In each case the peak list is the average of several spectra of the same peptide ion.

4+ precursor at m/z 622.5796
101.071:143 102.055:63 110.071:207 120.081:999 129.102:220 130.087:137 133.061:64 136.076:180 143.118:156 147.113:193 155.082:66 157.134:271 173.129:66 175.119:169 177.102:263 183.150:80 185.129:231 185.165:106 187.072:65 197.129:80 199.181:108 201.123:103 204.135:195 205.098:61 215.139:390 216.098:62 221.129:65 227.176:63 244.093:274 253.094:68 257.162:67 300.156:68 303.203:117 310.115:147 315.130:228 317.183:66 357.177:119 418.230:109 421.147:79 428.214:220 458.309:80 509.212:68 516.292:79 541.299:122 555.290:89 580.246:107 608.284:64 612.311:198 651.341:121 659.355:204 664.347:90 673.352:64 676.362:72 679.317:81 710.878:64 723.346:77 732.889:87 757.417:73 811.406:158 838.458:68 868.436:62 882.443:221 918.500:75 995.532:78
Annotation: imm Q at 101.071, imm H at 110.071, imm F at 120.081, y1-18 at 129.102, y1-17 at 130.087, y1 at 147.113, a2 at 157.134, b2 at 185.129, int. LI-28 at 199.181, y2 at 204.135, int. NT at 216.098, int. LI at 227.176, int. HD at 253.094, y3 at 303.203, int. GHD at 310.115, y4 at 418.230, y5 at 555.290, y6 at 612.311, b6 at 676.362, y7-17 at 723.346, b7-18 at 757.417, y8 at 811.406, y9 at 882.443, y10 at 995.532
First choice: IADQLIVGGGIANTFIAAQGHDVGK plus a sodium ion in place of a proton (+21.982 Da), site not determined
P(correct): 0.90
Not ruled out: -
Source protein: Phosphoglycerate kinase (pgk, P0A799)

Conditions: Species of origin: Escherichia coli. Which fragmentation method? HCD.